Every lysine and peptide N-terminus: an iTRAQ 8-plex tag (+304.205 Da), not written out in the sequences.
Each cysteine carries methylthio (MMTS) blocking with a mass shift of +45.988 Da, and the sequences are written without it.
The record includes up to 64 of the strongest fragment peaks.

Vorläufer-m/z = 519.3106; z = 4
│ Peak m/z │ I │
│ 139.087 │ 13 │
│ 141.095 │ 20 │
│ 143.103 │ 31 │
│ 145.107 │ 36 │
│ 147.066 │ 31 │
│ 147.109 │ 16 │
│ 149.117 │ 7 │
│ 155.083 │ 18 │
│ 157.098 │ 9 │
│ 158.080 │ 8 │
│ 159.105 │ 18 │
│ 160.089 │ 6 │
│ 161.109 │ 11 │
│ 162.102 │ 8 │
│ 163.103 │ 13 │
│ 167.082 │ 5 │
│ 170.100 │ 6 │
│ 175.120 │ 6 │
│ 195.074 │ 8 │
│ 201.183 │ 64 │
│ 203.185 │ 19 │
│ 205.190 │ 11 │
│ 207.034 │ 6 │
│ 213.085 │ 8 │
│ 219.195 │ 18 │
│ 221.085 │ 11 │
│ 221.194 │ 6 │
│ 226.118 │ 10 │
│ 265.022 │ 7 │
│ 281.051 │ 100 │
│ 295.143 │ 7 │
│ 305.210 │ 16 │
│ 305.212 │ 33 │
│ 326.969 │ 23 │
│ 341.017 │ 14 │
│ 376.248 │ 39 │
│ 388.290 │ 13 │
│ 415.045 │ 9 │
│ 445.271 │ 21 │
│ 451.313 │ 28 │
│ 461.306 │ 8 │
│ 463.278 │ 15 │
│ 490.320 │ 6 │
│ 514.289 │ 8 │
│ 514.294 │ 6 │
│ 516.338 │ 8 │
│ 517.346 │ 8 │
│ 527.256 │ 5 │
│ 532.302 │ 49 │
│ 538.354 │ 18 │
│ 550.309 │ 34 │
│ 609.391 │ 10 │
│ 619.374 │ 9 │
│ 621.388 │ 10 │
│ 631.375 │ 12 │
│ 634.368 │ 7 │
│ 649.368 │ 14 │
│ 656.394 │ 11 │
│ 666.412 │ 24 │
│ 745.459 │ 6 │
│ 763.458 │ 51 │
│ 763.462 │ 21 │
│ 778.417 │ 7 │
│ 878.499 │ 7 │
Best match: ASSVETKPGASK [99%]
Modifications: only the fixed ones; Error: -3.1 ppm; Explained intensity: 31%; Backbone bonds with an ion: 9 of 11; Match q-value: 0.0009; Protein's organism: Homo sapiens; Neutral mass: 2073.213 Da; Order taken from the database: V4-E5, T6-K7
Peak identities: 226.118 int(PGA) | 305.212 whole tag | 376.248 b1+ | 445.271 b2-H2O+ | 451.313 y1+ | 463.278 b2+ | 532.302 b3-H2O+ | 538.354 y2+ | 550.309 b3+ | 609.391 y3+ | 631.375 b4-H2O+ | 656.394 b7++ | 666.412 y4+ | 745.459 y5-H2O+ | 763.462 y5+ | 778.417 b5+

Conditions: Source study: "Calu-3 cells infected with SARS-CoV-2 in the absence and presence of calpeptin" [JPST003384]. Sample source (organism): Homo sapiens. Sample details: strain: Calu-3; material: cells. Proteolytic enzyme: trypsin. Instrument of acquisition: TripleTOF 5600.